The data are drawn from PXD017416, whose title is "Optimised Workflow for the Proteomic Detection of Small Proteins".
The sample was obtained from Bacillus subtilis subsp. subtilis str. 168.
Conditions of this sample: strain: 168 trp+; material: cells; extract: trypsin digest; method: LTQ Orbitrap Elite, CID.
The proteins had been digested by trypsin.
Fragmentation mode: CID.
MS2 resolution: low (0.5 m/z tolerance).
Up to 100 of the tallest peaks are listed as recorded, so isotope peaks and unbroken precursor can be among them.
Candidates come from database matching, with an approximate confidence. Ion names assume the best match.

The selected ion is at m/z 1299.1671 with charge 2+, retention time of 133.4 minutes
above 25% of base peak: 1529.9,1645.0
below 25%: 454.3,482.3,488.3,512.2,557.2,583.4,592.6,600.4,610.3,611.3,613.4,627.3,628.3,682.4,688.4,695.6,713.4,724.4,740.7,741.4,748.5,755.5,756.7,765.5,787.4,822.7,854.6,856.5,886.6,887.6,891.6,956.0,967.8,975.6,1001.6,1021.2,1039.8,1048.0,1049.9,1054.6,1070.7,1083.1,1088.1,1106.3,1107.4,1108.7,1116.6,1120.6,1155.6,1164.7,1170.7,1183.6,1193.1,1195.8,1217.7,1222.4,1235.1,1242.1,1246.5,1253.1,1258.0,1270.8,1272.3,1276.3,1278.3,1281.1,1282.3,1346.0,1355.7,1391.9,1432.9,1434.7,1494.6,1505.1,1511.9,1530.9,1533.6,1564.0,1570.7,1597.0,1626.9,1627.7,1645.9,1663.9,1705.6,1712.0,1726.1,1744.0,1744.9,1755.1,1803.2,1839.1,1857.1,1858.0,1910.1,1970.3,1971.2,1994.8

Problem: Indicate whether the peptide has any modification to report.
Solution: Yes. To be listed: carbamidomethylation on the N-terminus.

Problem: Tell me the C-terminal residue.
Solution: Arginine [R].

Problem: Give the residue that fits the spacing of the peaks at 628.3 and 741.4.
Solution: The interval measures 113.1 and matches leucine or isoleucine (L/I), residue mass 113.1.

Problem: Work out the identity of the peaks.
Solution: 1529.9 [y14], 1645.0 [y15], 1744.0 [y16], 1530.9 [y14+i], 628.3 [b6], 1857.1 [y17], 1001.6 [y9], 1217.7 [y11], 1106.3 [y21^2], 1712.0 [b16], 886.6 [y8], 741.4 [b7], 854.6 [b8], 1645.9 [y15+i], 1432.9 [y13], 1511.9 [y14-H2O], 610.3 [b6-H2O], 1858.0 [y17+i], 1597.0 [b15], 1021.2 [y19^2], 557.2 [b5], 765.5 [y14^2], 1744.9 [y16+i], 1116.6 [y10], 713.4 [a7], 488.3 [y4], 688.4 [y6], 1626.9 [y15-H2O], 1910.1 [b18], 1839.1 [y17-H2O], 887.6 [y8+i]

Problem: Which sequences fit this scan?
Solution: (+57.02)-AEELGAIIVDPSKTDDVVAEIAER
Estimated confidence: fairly high

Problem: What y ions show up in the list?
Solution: y4, y6, y8, y9, y10, y11, y13, y14, y15, y16, y17, y19 and y21.